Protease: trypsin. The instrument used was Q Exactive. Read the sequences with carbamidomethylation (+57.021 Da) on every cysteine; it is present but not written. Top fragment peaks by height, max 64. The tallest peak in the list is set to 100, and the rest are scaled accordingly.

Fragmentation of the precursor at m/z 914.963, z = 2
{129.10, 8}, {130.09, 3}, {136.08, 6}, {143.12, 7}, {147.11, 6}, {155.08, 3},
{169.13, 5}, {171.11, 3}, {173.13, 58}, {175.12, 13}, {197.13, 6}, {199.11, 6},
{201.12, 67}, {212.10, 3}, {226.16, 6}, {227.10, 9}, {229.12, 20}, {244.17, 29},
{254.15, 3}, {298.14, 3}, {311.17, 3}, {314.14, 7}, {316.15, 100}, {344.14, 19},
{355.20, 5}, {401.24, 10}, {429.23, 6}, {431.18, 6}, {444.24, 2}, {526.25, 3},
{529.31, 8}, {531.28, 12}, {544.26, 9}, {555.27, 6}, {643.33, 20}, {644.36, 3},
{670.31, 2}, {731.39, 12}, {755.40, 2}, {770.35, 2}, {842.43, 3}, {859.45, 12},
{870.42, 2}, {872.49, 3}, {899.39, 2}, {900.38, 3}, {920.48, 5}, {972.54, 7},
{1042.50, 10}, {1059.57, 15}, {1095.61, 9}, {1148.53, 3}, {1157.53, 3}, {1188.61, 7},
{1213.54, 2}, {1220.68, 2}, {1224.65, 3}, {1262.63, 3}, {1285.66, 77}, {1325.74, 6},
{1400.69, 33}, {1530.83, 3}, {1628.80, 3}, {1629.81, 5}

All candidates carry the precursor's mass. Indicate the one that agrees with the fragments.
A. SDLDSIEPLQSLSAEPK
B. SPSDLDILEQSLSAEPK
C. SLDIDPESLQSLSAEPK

SLDIDPESLQSLSAEPK, listed as C.

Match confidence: 0.99
Ions assigned: 129.10 (y1-H2O) | 130.09 (y1-NH3) | 147.11 (y1) | 173.13 (a2) | 199.11 (int PE-CO) | 201.12 (b2) | 226.16 (y2-H2O) | 227.10 (int PE) | 229.12 (int LD) | 244.17 (y2) | 298.14 (b3-H2O) | 314.14 (int PES) | 316.15 (b3) | 344.14 (int DID) | 355.20 (y3-H2O) | 401.24 (a4) | 429.23 (b4) | 444.24 (y4) | 526.25 (b5-H2O) | 531.28 (y5) | 544.26 (b5) | 555.27 (int PESLQ) | 643.33 (y12²⁺) | 644.36 (y6) | 731.39 (y7) | 842.43 (y8-NH3) | 859.45 (y8) | 972.54 (y9) | 1059.57 (y10) | 1188.61 (y11) | 1285.66 (y12) | 1400.69 (y13) | 1628.80 (y15) | 1629.81 (y15 13C)